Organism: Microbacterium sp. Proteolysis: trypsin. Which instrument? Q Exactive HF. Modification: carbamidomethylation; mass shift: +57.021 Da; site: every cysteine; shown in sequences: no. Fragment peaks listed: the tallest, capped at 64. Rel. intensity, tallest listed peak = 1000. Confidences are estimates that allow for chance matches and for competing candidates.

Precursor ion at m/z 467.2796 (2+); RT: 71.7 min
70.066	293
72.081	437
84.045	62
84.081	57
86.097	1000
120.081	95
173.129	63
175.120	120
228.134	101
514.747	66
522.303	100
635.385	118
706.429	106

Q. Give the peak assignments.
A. 175.120 y1+, 522.303 y4+, 635.385 y5+, 706.429 y6+, 228.134 b3+, 86.097 immonium L/I, 120.081 immonium F

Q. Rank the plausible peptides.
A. GGIAIFLSR - 0.99

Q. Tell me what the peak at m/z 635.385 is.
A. Peak at m/z 635.385, assigned y5+: the last 5 residues (IFLSR), charge 1+.

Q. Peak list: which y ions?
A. y1, y4, y5 and y6.

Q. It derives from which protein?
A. DedA family protein (PWF71_07050, A0AAJ5VDU5, Microbacterium maritypicum), residues 113 to 121 (other genes whose proteins hold it: 3).